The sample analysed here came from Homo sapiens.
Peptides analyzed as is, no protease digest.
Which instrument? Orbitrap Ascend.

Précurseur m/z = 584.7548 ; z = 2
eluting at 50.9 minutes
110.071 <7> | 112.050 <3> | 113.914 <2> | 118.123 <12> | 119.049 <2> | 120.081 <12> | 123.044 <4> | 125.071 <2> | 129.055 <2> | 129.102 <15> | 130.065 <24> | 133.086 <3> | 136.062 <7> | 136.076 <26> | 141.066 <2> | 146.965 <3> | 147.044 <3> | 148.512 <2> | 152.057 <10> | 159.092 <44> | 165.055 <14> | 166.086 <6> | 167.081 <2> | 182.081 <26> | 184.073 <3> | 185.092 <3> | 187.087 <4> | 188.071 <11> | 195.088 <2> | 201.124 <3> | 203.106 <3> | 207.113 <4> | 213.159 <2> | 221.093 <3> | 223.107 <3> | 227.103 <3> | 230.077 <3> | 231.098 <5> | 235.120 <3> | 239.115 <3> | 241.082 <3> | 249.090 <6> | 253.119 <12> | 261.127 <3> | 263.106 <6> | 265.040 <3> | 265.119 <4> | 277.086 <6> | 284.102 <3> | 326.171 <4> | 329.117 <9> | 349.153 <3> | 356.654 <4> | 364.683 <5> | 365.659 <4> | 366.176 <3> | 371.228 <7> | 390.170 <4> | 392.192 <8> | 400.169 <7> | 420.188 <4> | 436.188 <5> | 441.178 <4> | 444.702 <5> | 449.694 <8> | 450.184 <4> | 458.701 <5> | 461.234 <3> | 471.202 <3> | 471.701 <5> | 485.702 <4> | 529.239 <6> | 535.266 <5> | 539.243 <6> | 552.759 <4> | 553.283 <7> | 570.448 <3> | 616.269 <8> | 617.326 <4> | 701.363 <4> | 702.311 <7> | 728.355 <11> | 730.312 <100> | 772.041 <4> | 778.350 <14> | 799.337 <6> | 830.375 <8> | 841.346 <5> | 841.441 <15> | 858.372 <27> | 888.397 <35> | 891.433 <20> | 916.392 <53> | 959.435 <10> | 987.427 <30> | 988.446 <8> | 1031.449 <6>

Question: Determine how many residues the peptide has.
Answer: Residues: 9.

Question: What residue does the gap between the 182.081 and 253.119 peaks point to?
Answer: Difference 71.038, in line with alanine (A) (residue mass 71.037).

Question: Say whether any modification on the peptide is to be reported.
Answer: The answer is no.

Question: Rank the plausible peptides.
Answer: RENESNWAY
Probability: 99%

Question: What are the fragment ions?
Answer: y1 = 182.081 | y2 = 253.119 | b4 = 529.239 | b4^2 = 265.119 | b5 = 616.269 | b6 = 730.312 | b6^2 = 365.659 | b7 = 916.392 | b7^2 = 458.701 | b8 = 987.427 | b6-H2O^2 = 356.654 | b7-H2O^2 = 449.694 | b7-NH3^2 = 450.184 | b8-NH3^2 = 485.702 | a7 = 888.397 | a8 = 959.435 | imm. Y = 136.076 | imm. W = 159.092